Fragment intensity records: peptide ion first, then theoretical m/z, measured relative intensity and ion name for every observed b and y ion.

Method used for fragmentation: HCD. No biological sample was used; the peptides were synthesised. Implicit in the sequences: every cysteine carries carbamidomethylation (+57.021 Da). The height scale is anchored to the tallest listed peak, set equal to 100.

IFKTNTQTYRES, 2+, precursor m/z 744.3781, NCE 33
261.16 <11> "b2+"
389.25 <4> "b3+"
391.19 <8> "y3+"
490.30 <11> "b4+"
554.26 <10> "y4+"
604.35 <2> "b5+"
614.30 <72> "y10++"
627.34 <2> "b10++"
655.30 <18> "y5+"
687.84 <30> "y11++"
691.86 <2> "b11++"
705.39 <2> "b6+"
783.36 <16> "y6+"
884.41 <26> "y7+"
998.45 <44> "y8+"
1099.50 <100> "y9+"
1227.60 <37> "y10+"
1374.66 <5> "y11+"

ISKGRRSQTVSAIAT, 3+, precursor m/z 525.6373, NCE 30
120.07 <28> "y1+"
191.10 <14> "y2+"
201.12 <1> "b2+"
304.19 <1> "y3+"
457.27 <1> "b8++"
507.79 <1> "b9++"
557.33 <1> "b10++"
600.84 <3> "b11++"
636.36 <60> "b12++"
692.90 <100> "b13++"
728.42 <61> "b14++"

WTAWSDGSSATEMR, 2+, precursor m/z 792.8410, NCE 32
175.12 <11> "y1+"
288.13 <15> "b2+"
306.16 <15> "y2+"
359.17 <9> "b3+"
435.20 <4> "y3+"
536.25 <8> "y4+"
545.25 <3> "b4+"
607.29 <8> "y5+"
613.76 <6> "y11++"
632.28 <2> "b5+"
649.28 <2> "y12++"
694.32 <16> "y6+"
747.31 <2> "b6+"
781.35 <10> "y7+"
838.37 <67> "y8+"
953.40 <48> "y9+"
1040.43 <100> "y10+"
1226.51 <53> "y11+"
1279.52 <4> "b12+"
1297.55 <51> "y12+"
1398.60 <16> "y13+"

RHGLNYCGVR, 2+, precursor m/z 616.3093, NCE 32
175.12 <76> "y1+"
294.17 <11> "b2+"
331.21 <7> "y3+"
371.19 <7> "b6++"
464.27 <11> "b4+"
479.72 <18> "b8++"
491.24 <4> "y4+"
529.25 <10> "b9++"
538.26 <57> "y9++"
654.30 <5> "y5+"
741.38 <18> "b6+"
768.35 <9> "y6+"
881.43 <10> "y7+"
901.41 <9> "b7+"
938.45 <51> "y8+"
958.43 <26> "b8+"
1057.50 <37> "b9+"
1075.51 <100> "y9+"

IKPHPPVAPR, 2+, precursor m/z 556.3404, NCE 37
175.12 <5> "y1+"
242.19 <2> "b2+"
270.17 <2> "y5++"
272.17 <3> "y2+"
318.70 <20> "y6++"
387.22 <9> "y7++"
435.75 <8> "y8++"
476.30 <2> "b4+"
499.80 <3> "y9++"
539.33 <9> "y5+"
636.38 <100> "y6+"
773.44 <7> "y7+"
870.49 <26> "y8+"

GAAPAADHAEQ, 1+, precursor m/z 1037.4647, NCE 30
297.16 <5> "b4+"
439.23 <10> "b6+"
484.22 <68> "y4+"
554.26 <6> "b7+"
599.24 <31> "y5+"
670.28 <23> "y6+"
691.32 <72> "b8+"
741.32 <7> "y7+"
762.35 <78> "b9+"
838.37 <100> "y8+"
891.40 <92> "b10+"
909.41 <36> "y9+"

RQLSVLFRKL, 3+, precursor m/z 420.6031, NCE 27
132.10 <7> "y1+"
243.15 <14> "b4++"
260.20 <3> "y2+"
282.19 <8> "y4++"
285.17 <19> "b2+"
338.73 <23> "y5++"
388.26 <3> "y6++"
398.25 <27> "b3+"
416.30 <9> "y3+"
431.78 <2> "y7++"
485.28 <68> "b4+"
500.81 <2> "b8++"
563.37 <100> "y4+"
564.85 <13> "b9++"
584.35 <75> "b5+"
676.45 <98> "y5+"
697.44 <7> "b6+"
775.52 <17> "y6+"
862.55 <7> "y7+"